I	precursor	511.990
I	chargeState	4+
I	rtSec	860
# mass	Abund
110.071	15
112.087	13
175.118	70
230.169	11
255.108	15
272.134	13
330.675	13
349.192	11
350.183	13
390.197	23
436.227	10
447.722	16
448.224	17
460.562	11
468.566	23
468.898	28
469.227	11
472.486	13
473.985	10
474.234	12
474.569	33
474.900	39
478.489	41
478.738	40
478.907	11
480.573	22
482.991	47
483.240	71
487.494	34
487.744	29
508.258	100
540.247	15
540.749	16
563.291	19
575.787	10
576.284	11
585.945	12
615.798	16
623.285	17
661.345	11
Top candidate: [TMT6plex]-YDDRPIGS[Phospho]DRDRDR
Reliability: 90%
Intensity explained: 36% | Backbone bonds with an ion: 4 of 13 | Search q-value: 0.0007 | Source protein: U1 small nuclear ribonucleoprotein 70 kDa (snrnp70, Q6DRE8) | Position in protein: 219-232 | Neutral mass: 2043.931 Da
Annotated peaks: y1 +R = 175.118 | b2 +[TMT6plex]-YD = 508.258 | b3 +D = 623.285 | b4 2+ +R = 390.197 | y2-H2O = 272.134 | y5-H2O 2+ = 350.183 | b9-H3PO4 2+ = 615.798 | precursor-H3PO4 4+ = 487.494 | Imm-R-NH3 = 112.087 | intact tag = 230.169 | precursor-H3PO4 4+ isotope = 487.744

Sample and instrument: The sample was prepared from Danio rerio. Recorded for this sample: material: liver; extract: IMAC phosphopeptide enrichment; tmt mix: wild type and elovl6 knockout livers. The protease used was trypsin. Mass spectrometer: Q Exactive Plus. Fragmentation method: HCD.